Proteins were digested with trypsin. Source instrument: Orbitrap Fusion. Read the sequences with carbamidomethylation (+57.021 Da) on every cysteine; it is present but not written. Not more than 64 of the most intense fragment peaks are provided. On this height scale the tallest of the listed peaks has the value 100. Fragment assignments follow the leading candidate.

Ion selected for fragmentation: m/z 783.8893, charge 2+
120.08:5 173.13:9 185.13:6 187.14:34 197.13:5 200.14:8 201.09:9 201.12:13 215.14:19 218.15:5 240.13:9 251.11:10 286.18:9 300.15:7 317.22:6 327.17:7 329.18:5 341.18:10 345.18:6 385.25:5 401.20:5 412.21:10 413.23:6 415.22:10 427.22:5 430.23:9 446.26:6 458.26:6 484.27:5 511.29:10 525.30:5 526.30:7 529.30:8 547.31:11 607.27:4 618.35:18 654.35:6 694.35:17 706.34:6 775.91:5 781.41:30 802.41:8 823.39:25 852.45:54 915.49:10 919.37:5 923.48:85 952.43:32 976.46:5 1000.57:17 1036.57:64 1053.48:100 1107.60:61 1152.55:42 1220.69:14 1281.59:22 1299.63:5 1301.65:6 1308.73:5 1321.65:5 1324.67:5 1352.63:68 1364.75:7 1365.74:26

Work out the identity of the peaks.
187.14 a2; 197.13 b2-H2O; 215.14 b2; 286.18 b3; 300.15 internal-AEV; 401.20 internal-AEVT; 415.22 b4; 694.35 y5; 823.39 y6; 952.43 y7; 1053.48 y8; 1152.55 y9; 1281.59 y10; 1352.63 y11

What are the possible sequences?
TIAEVTEEYENLR
Confidence: firm, 99%

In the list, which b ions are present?
b2, b3 and b4.

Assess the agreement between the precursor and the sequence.
Theoretical m/z = 783.8859, thus error = +4.3 ppm.

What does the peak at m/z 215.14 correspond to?
Peak at m/z 215.14, assigned b2: the first 2 residues (TI), charge 1+.

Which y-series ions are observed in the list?
y5, y6, y7, y8, y9, y10 and y11.